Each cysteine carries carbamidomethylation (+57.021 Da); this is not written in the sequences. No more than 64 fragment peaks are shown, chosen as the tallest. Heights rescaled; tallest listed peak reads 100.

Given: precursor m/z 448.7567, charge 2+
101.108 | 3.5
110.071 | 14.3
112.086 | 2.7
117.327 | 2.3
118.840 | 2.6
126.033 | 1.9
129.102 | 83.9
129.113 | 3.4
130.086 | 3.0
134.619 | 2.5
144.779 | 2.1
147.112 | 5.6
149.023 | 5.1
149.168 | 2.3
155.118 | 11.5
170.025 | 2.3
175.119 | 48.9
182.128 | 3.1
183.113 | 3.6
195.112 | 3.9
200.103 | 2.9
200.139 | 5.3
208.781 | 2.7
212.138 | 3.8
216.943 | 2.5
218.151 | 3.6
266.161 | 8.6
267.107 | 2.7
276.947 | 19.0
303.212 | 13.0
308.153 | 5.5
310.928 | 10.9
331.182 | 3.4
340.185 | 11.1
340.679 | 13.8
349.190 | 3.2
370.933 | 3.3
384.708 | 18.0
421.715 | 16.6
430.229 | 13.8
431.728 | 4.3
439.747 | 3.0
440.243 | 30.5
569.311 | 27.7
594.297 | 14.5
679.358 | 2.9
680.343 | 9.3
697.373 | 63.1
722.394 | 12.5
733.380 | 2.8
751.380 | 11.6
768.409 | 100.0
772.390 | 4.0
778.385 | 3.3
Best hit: KAQEHKR (very high)
Modifications: none | Monoisotopic mass: 895.4988 Da | Precursor mass error: +0.1 ppm | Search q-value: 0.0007 | Protein match: Transgelin (TAGLN, Q01995) | Organism: Homo sapiens | Measured neutral mass: 895.499 Da | Residues the ladder does not order: E4-H5
Identified fragments: 768.409 y6 | 697.373 y5 | 175.119 y1 | 440.243 prec-NH3++ | 569.311 y4 | 384.708 y6++ | 594.297 b5 | 110.071 H immonium | 340.679 y5-NH3++ | 303.212 y2 | 722.394 b6 | 751.380 y6-NH3 | 340.185 y5-H2O++ | 680.343 y5-NH3 | 266.161 int. HK | 200.139 b2 | 183.113 b2-NH3 | 101.108 a1 | 129.113 R immonium | 349.190 y5++ | 182.128 b2-H2O | 439.747 prec-H2O++ | 679.358 y5-H2O | 200.103 int. AQ | 267.107 int. EH | 112.086 R-NH3 immonium

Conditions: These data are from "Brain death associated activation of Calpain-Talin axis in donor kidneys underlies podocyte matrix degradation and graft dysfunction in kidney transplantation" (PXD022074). In terms of species, the sample is from Homo sapiens. Recorded for this sample: run type: fraction series; material: kidney cortex biopsy, pooled; fraction: gel slice 21. Peptides were generated by digestion with trypsin. Instrument | Q Exactive HF.